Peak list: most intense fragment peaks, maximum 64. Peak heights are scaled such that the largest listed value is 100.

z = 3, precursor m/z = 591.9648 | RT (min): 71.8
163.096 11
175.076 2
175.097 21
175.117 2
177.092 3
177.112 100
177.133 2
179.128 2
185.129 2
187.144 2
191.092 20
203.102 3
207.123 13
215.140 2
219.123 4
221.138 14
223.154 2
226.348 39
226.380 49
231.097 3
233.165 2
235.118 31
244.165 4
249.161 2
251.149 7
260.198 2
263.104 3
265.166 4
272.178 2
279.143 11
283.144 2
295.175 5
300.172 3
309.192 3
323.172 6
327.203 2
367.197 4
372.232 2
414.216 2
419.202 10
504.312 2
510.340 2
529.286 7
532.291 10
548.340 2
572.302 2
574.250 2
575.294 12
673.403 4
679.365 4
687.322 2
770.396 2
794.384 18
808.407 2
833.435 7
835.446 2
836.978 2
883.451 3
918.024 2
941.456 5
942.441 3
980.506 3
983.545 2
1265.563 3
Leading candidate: RFDLFDFC(+57.02)YHLLK - 90%
Formula: C85H120N20O20S | Calculated monoisotopic mass: 1772.8708 Da | Error: +1.0 ppm | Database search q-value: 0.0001 | Organism: Homo sapiens | Residues the ladder does not order: R1-D3, L12-K13
What each peak is:
163.096 11 ?
175.076 2 ?
175.097 21 ?
175.117 2 ?
177.092 3 ?
177.112 100 ?
177.133 2 ?
179.128 2 ?
185.129 2 ?
187.144 2 y(3)++
191.092 20 ?
203.102 3 ?
207.123 13 ?
215.140 2 ?
219.123 4 ?
221.138 14 ?
223.154 2 ?
226.348 39 ?
226.380 49 ?
231.097 3 ?
233.165 2 ?
235.118 31 ?
244.165 4 ?
249.161 2 ?
251.149 7 ?
260.198 2 y(2)
263.104 3 ?
265.166 4 ?
272.178 2 ?
279.143 11 ?
283.144 2 ?
295.175 5 ?
300.172 3 ?
309.192 3 ?
323.172 6 ?
327.203 2 ?
367.197 4 ?
372.232 2 ?
414.216 2 ?
419.202 10 b(3)
504.312 2 ?
510.340 2 y(4)
529.286 7 ?
532.291 10 b(4)
548.340 2 ?
572.302 2 ?
574.250 2 ?
575.294 12 ?
673.403 4 y(5)
679.365 4 b(5)
687.322 2 ?
770.396 2 ?
794.384 18 b(6)
808.407 2 ?
833.435 7 y(6)
835.446 2 ?
836.978 2 ?
883.451 3 ?
918.024 2 ?
941.456 5 b(7)
942.441 3 ?
980.506 3 y(7)
983.545 2 ?
1265.563 3 ?

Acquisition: Organism of origin: Homo sapiens. Pan-14-3-3 antibody immunoprecipitation from 1 mg lysate on protein A/G magnetic beads, on-bead trypsin digestion, C18 desalting; nanoLC C18 50 cm, 68 min gradient, Orbitrap Exploris 480, DDA HCD positive mode. Sample conditions: strain: MCF7; material: cells; extract: pan-14-3-3 immunoprecipitation. Peptides were generated by digestion with trypsin. Acquisition: HCD on Orbitrap Exploris 480.